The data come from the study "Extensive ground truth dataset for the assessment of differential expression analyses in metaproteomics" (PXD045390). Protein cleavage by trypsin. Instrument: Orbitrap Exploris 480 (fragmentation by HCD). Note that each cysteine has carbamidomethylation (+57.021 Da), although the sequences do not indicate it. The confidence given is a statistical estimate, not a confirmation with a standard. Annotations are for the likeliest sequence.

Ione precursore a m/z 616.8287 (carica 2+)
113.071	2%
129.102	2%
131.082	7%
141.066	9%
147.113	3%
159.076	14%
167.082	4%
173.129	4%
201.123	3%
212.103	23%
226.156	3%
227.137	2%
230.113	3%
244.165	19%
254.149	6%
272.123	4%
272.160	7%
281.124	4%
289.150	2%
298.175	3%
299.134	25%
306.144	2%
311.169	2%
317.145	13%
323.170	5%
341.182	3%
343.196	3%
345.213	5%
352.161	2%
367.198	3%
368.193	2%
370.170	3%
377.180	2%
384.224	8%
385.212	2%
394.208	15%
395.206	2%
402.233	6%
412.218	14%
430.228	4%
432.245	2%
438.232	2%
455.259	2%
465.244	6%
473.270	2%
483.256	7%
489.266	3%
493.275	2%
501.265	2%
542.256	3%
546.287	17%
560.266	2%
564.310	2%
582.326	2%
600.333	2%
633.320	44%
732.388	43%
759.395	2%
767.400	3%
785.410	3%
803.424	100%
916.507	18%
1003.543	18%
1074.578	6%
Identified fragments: 147.113 y1, 244.165 y2, 345.213 y3, 432.245 y4, 489.266 y5, 546.287 y6, 633.320 y7, 732.388 y8, 803.424 y9, 916.507 y10, 1003.543 y11, 1074.578 y12, 159.076 b2, 230.113 b3, 317.145 b4, 430.228 b5, 501.265 b6, 600.333 b7, 129.102 y1-H2O, 226.156 y2-H2O, 227.137 y2-NH3, 785.410 y9-H2O, 141.066 b2-H2O, 212.103 b3-H2O, 299.134 b4-H2O, 412.218 b5-H2O, 483.256 b6-H2O, 582.326 b7-H2O, 131.082 a2, 289.150 a4, 402.233 a5, 473.270 a6, 173.129 SI-CO internal, 201.123 SI internal, 254.149 ASI-H2O internal, 272.160 ASI internal, 343.196 ASIA internal
Ranked matches:
- GTASIAVSGGSTPK	0.99
Theoretical neutral mass: 1231.6408 Da
Precursor error: +1.6 ppm
Explained intensity: 83%
Bonds covered: 12 of 13
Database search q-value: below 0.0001
Order not fixed by the main ion series: G1-T2